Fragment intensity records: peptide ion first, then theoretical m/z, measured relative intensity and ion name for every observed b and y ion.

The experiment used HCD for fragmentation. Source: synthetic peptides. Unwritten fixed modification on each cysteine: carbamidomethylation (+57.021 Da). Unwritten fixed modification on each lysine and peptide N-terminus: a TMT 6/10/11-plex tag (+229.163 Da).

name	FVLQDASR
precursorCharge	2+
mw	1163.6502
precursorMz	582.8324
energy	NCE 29
Mass | rel_int | label
990.5458 | 170 | b7
903.5137 | 170 | b6
832.4766 | 999 | b5
788.4261 | 240 | y7
717.4497 | 110 | b4
689.3577 | 120 | y6
589.3911 | 180 | b3
576.2736 | 100 | y5
476.3070 | 230 | b2
448.2150 | 30 | y4
377.2386 | 230 | b1
333.1881 | 979 | y3
262.1510 | 40 | y2
175.1190 | 250 | y1

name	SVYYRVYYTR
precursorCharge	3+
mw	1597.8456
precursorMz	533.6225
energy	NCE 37
Mass | rel_int | label
1160.6301 | 20 | b7
857.4628 | 20 | y6
742.3973 | 210 | b4
712.8742 | 300 | b9 2+
701.3617 | 709 | y5
662.3504 | 340 | b8 2+
641.8326 | 140 | y9 2+
602.2933 | 789 | y4
592.2984 | 110 | y8 2+
580.8187 | 500 | b7 2+
579.3340 | 999 | b3
510.7667 | 60 | y7 2+
499.2870 | 160 | b6 2+
449.7528 | 440 | b5 2+
439.2299 | 320 | y3
429.2350 | 40 | y6 2+
416.2707 | 689 | b2
317.2022 | 190 | b1
301.6503 | 10 | y4 2+
276.1666 | 110 | y2
175.1190 | 609 | y1

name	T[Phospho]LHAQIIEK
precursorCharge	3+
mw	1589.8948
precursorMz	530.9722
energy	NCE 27
Mass | rel_int | label
930.5822 | 20 | y6
859.5450 | 30 | y5
732.3643 | 40 | b4
731.4865 | 140 | y4
661.3272 | 60 | b3
618.4024 | 390 | y3
608.3204 | 60 | b8 2+
590.8662 | 40 | y8 2+
543.7991 | 170 | b7 2+
534.3242 | 40 | y7 2+
524.2683 | 10 | b2
505.3183 | 440 | y2
487.2571 | 689 | b6 2+
465.7947 | 20 | y6 2+
430.7151 | 999 | b5 2+
430.2762 | 40 | y5 2+
411.1842 | 40 | b1
376.2757 | 150 | y1
366.6858 | 130 | b4 2+
366.2469 | 10 | y4 2+
331.1672 | 200 | b3 2+
309.7048 | 30 | y3 2+

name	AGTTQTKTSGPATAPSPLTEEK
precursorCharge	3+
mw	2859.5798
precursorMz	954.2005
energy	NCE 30
Mass | rel_int | label
1200.6674 | 222 | y9
1129.6302 | 777 | y8
958.5281 | 222 | b16 2+
945.5454 | 222 | y6
866.4857 | 999 | b14 2+
830.9672 | 555 | b13 2+
780.4433 | 222 | b12 2+
735.4086 | 111 | y4
696.3984 | 222 | b10 2+
667.8876 | 111 | b9 2+
376.2757 | 111 | y1

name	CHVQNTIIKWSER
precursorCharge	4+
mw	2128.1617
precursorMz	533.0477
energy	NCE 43
Mass | rel_int | label
1047.6149 | 30 | y6
934.5308 | 30 | y5
868.4297 | 20 | b5
801.9619 | 10 | y11 2+
754.3868 | 20 | b4
752.4277 | 60 | y10 2+
688.3984 | 130 | y9 2+
631.3770 | 110 | y8 2+
626.3282 | 190 | b3
598.3264 | 60 | b8 2+
580.8531 | 100 | y7 2+
577.2729 | 120 | y4
527.2598 | 999 | b2
524.3110 | 210 | y6 2+
485.2423 | 20 | b6 2+
467.7690 | 80 | y5 2+
434.7185 | 60 | b5 2+
391.1936 | 160 | y3
390.2009 | 659 | b1
377.6970 | 110 | b4 2+
313.6677 | 70 | b3 2+
304.1616 | 40 | y2
264.1335 | 300 | b2 2+
175.1190 | 400 | y1

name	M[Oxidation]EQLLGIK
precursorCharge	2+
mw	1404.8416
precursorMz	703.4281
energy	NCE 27
Mass | rel_int | label
1030.5804 | 250 | b7
1029.6505 | 180 | y7
917.4964 | 80 | b6
900.6080 | 230 | y6
860.4749 | 290 | b5
772.5494 | 220 | y5
747.3909 | 330 | b4
659.4653 | 559 | y4
634.3068 | 200 | b3
546.3813 | 769 | y3
506.2482 | 280 | b2
489.3598 | 270 | y2
377.2056 | 320 | b1
376.2757 | 999 | y1

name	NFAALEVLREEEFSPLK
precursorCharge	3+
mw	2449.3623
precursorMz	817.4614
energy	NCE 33
Mass | rel_int | label
1864.9642 | 46 | b14
1207.6407 | 163 | y8
1087.6349 | 163 | b8
1078.5981 | 139 | y7
1054.0854 | 395 | y16 2+
1038.0542 | 232 | b16 2+
980.5513 | 395 | y15 2+
974.5508 | 302 | b7
949.5556 | 349 | y6
945.0327 | 302 | y14 2+
932.9858 | 441 | b14 2+
909.5142 | 186 | y13 2+
889.4697 | 232 | b13 2+
875.4824 | 767 | b6
852.9721 | 139 | y12 2+
820.5130 | 534 | y5
815.9355 | 720 | b12 2+
788.4508 | 859 | y11 2+
751.4142 | 534 | b11 2+
746.4398 | 256 | b5
738.9166 | 70 | y10 2+
686.8929 | 139 | b10 2+
682.3746 | 93 | y9 2+
673.4446 | 534 | y4
633.3558 | 325 | b4
622.3716 | 302 | b9 2+
586.4125 | 999 | y3
562.3187 | 302 | b3
491.2816 | 302 | b2
489.3598 | 116 | y2
376.2757 | 697 | y1
344.2131 | 511 | b1
337.2259 | 46 | y4 2+
293.7099 | 139 | y3 2+